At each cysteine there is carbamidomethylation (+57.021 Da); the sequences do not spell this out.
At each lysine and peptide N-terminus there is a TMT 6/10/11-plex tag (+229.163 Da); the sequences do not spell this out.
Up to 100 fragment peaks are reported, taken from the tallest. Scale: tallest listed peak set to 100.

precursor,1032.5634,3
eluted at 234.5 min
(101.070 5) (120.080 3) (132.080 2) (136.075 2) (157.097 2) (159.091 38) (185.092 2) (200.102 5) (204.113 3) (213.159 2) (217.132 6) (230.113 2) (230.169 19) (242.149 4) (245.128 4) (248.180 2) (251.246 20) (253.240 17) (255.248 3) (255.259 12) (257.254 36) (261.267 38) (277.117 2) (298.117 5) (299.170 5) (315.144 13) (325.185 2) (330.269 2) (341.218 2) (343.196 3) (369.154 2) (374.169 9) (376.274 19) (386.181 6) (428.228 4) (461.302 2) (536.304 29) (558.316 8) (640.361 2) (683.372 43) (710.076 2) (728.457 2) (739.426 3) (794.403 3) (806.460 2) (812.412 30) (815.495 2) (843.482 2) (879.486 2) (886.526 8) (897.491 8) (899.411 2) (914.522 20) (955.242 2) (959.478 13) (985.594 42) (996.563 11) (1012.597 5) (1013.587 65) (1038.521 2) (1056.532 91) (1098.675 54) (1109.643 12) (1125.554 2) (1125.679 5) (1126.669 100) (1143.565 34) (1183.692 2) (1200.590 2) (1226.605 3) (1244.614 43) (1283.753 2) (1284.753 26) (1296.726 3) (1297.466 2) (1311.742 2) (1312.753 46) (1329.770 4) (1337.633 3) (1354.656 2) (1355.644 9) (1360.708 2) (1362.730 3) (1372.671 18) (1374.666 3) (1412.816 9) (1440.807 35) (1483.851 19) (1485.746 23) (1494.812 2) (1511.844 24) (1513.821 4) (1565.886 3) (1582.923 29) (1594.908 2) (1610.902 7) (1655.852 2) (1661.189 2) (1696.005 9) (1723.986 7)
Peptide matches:
1) GRDVVSAVIWQAVLQTSPFEFCK [high]
Elemental formula: C136[13C]8H225N33[15N]2O38S
Share of listed intensity explained: 84%
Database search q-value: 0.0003
Protein match: Uncharacterized protein (MGAL_10B077028, A0A8B6EEE8)
Annotation: imm(Q) at 101.070, imm(F) at 120.080, internal SP-CO at 157.097, imm(W) at 159.091, internal SP at 185.092, internal QA at 200.102, internal VI at 213.159, internal PF-CO at 217.132, internal QT at 230.113, intact tag at 230.169, internal LQ at 242.149, internal PF at 245.128, internal FE at 277.117, internal QAV at 299.170, internal WQ at 315.144, internal LQT-H2O at 325.185, internal VLQ at 341.218, internal LQT at 343.196, internal PFE at 374.169, y1 at 376.274, internal WQA at 386.181, internal IWQ at 428.228, y2 at 536.304, b3 at 558.316, b4-NH3 at 640.361, y3 at 683.372, b5-NH3 at 739.426, y4-H2O at 794.403, y4 at 812.412, b6 at 843.482, a7 at 886.526, b7-NH3 at 897.491, b7 at 914.522, y5 at 959.478, a8 at 985.594, b8-NH3 at 996.563, b8 at 1013.587, y6-H2O at 1038.521, y6 at 1056.532, a9 at 1098.675, b9-NH3 at 1109.643, y7-H2O at 1125.554, b9 at 1126.669, y7 at 1143.565, y8-H2O at 1226.605, y8 at 1244.614, a10 at 1284.753, b10 at 1312.753, y9-H2O at 1354.656, y9-NH3 at 1355.644, b22 2+ at 1360.708, y9 at 1372.671, a11 at 1412.816, b11 at 1440.807, a12 at 1483.851, y10 at 1485.746, b12-NH3 at 1494.812, b12 at 1511.844, a13 at 1582.923, b13 at 1610.902, y12 at 1655.852, a14 at 1696.005, b14 at 1723.986

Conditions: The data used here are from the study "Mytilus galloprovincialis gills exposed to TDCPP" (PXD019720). Origin (species): Mytilus galloprovincialis. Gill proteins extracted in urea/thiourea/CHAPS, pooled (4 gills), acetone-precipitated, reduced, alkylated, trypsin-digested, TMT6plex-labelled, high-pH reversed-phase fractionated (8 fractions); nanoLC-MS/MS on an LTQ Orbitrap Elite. Sample details: run type: fraction series; material: gills; mixed conditions: control, solvent control (acetone) and TDCPP 10 µg/L at 7 and 28 days; extract: high pH reversed-phase peptide fraction; fraction: fraction 8. Proteolytic enzyme: trypsin. The experiment used LTQ Orbitrap Elite as its mass spectrometer.